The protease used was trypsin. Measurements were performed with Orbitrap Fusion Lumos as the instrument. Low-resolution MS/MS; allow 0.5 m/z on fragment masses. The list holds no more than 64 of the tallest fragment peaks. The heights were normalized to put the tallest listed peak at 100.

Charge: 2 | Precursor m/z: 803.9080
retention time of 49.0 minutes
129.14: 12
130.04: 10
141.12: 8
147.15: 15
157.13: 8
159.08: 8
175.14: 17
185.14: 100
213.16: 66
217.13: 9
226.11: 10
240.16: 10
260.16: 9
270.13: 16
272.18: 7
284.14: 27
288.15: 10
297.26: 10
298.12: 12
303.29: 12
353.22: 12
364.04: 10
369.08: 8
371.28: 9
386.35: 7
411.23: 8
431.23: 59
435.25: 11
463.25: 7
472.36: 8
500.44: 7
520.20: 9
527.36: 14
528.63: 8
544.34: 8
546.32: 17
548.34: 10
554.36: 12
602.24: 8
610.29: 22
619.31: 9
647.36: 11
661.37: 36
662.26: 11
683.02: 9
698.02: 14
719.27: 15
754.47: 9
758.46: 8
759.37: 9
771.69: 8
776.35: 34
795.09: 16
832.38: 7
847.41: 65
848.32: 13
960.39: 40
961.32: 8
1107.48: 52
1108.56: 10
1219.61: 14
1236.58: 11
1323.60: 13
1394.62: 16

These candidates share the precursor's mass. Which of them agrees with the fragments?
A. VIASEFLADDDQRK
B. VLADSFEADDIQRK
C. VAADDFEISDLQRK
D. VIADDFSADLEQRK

Candidate A. How many b and y ions match? 20 for A, 11 for B, 9 for C and 11 for D.

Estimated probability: 99%
Peak annotations: 129.14: y1-H2O | 147.15: y1 | 185.14: a2 | 213.16: b2 | 284.14: b3 | 303.29: y2 | 353.22: b4-H2O | 371.28: b4 | 431.23: y3 | 472.36: a5 | 500.44: b5 | 546.32: y4 | 554.36: y9 2+ | 619.31: a6 | 647.36: b6 | 661.37: y5 | 662.26: y5 M+1 | 698.02: y12 2+ | 754.47: y13 2+ | 758.46: y6-H2O | 759.37: y6-NH3 | 776.35: y6 | 795.09: p-H2O 2+ | 847.41: y7 | 848.32: y7 M+1 | 960.39: y8 | 961.32: y8 M+1 | 1107.48: y9 | 1108.56: y9 M+1 | 1236.58: y10 | 1323.60: y11 | 1394.62: y12